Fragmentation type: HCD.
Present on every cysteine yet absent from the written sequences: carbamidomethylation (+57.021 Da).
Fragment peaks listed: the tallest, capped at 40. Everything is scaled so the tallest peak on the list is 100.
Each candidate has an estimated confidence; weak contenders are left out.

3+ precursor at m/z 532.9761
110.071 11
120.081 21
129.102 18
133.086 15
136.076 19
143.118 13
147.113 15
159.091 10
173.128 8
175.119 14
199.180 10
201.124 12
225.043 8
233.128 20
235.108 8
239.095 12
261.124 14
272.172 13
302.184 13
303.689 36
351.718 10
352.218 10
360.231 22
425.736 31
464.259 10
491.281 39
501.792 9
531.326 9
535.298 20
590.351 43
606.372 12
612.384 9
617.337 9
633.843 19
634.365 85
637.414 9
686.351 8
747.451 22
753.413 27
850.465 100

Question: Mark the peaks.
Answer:
- 147.113: y(1) +K
- 491.281: y(5)
- 590.351: y(6) +V
- 753.413: y(7) +Y
- 850.465: y(8) +P
- 425.736: y(8)++
- 535.298: b(5)
- 634.365: b(6) +V
- 747.451: b(7) +L
- 129.102: y(1)-H2O
- 617.337: b(6)-NH3
- 143.118: a(2)
- 606.372: a(6)
- 233.128: int. PY-CO
- 261.124: int. PY
- 464.259: int. IHNV
- 110.071: imm(H)
- 136.076: imm(Y)

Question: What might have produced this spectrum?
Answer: GLIHNVLPYVGTSVK, 99%

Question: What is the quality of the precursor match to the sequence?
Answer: Calculation gives m/z 532.9751, hence an error of +1.8 ppm.

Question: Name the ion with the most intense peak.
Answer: m/z 850.465: y(8), the last 8 residues (PYVGTSVK), charge 1+.

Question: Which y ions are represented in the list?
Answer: y1, y5, y6, y7 and y8.

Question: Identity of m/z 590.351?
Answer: For m/z 590.351, the assignment is y(6): the last 6 residues (VGTSVK), charge 1+.